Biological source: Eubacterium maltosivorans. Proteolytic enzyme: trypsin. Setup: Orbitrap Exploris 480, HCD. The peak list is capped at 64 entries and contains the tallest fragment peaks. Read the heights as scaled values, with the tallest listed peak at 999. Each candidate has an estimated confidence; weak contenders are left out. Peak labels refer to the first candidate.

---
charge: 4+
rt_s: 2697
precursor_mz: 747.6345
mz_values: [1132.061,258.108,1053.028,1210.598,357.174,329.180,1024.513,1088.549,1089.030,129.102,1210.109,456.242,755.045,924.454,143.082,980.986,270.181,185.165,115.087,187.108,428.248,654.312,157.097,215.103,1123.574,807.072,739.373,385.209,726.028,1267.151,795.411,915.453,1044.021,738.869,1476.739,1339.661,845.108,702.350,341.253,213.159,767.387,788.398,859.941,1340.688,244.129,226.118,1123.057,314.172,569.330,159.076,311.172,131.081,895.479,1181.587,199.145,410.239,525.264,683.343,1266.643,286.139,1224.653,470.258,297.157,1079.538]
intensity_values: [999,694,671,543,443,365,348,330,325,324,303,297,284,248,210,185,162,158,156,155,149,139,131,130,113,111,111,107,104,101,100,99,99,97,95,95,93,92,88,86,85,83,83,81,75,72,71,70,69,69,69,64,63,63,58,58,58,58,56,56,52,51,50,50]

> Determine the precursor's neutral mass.
2986.509 Da, i.e. (m/z − 1.00728) × 4.

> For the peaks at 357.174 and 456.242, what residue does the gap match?
The match is valine (V): gap 99.068, residue mass 99.068.

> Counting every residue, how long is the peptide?
29 amino acid residues.

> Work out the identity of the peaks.
| m/z | ion |
|---|---|
| 525.264 | y5 |
| 654.312 | y6 |
| 767.387 | y7 |
| 895.479 | y8 |
| 1024.513 | y9 |
| 1224.653 | y11 |
| 1339.661 | y12 |
| 1476.739 | y13 |
| 738.869 | y13^2 |
| 795.411 | y14^2 |
| 859.941 | y15^2 |
| 924.454 | y16^2 |
| 980.986 | y17^2 |
| 683.343 | y18^3 |
| 1053.028 | y19^2 |
| 702.350 | y19^3 |
| 1088.549 | y20^2 |
| 726.028 | y20^3 |
| 1132.061 | y21^2 |
| 755.045 | y21^3 |
| 1181.587 | y22^2 |
| 1210.109 | y23^2 |
| 807.072 | y23^3 |
| 1266.643 | y24^2 |
| 143.082 | b2 |
| 258.108 | b3 |
| 357.174 | b4 |
| 456.242 | b5 |
| 569.330 | b6 |
| 129.102 | y1-H2O |
| 915.453 | y16-H2O^2 |
| 1044.021 | y19-H2O^2 |
| 1079.538 | y20-H2O^2 |
| 1123.057 | y21-H2O^2 |
| 115.087 | a2 |
| 329.180 | a4 |
| 428.248 | a5 |
| 131.081 | internal SA-CO |
| 157.097 | internal GV |
| 159.076 | internal SA |
| 185.165 | internal VL-CO |
| 187.108 | internal VS |
| 199.145 | internal VV |
| 213.159 | internal VL |
| 215.103 | internal DV |
| 226.118 | internal GVS-H2O |
| 244.129 | internal GVS |
| 270.181 | internal VLG |
| 286.139 | internal ADV |
| 314.172 | internal DVV |
| 385.209 | internal ADVV |
| 739.373 | y13^2 iso1 |
| 1267.151 | y24^2 iso1 |

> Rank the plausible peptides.
#1 AADVVLGVSAGSIEELHDTVEKIEASGYK	99%